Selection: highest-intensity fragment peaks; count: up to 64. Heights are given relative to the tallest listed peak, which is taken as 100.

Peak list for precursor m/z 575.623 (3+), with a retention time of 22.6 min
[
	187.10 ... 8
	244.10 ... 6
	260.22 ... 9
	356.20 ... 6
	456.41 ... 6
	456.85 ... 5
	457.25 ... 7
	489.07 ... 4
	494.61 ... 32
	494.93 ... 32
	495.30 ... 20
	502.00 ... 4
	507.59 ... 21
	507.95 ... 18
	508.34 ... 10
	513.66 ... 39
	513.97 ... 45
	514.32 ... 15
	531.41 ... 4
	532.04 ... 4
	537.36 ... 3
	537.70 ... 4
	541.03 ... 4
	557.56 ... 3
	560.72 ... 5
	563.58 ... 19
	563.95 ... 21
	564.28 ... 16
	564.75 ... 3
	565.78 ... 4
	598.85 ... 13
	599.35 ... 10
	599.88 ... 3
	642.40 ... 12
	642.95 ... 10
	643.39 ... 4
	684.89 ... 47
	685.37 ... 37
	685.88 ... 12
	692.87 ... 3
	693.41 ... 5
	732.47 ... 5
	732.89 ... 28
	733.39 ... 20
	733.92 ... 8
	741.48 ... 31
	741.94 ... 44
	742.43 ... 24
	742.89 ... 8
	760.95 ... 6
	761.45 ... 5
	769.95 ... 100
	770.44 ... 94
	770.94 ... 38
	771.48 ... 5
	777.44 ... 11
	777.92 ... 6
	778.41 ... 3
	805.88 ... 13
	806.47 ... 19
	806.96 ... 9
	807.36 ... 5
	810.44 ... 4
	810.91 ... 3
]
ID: DAGPTSATLALHSAQER - very high, 99%
Chemical formula: C71H117N23O27
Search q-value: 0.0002
Organism: Bifidobacterium longum
Measured neutral mass: 1723.847 Da
Order not shown by the fragments: T8-R17
Assignments: 563.58 y10^2, 598.85 y11^2, 642.40 y12^2, 692.87 y13^2, 741.48 y14^2, 494.93 y14^3, 769.95 y15^2, 513.97 y15^3, 805.88 y16^2, 187.10 b2, 244.10 b3

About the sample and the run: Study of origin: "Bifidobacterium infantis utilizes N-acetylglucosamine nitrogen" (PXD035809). The study covers Bifidobacterium longum subsp. infantis and Bifidobacterium longum subsp. infantis ATCC 15697 = JCM 1222 = DSM 20088. Conditions of this sample: strain: ATCC 15697 (UMA 272); material: cells; medium: modified MRS with L-cysteine 0.03% only; time: mid-exponential phase. The proteins underwent trypsin digestion. Spectra from Orbitrap Fusion. Fragment m/z values are accurate only to about 0.5.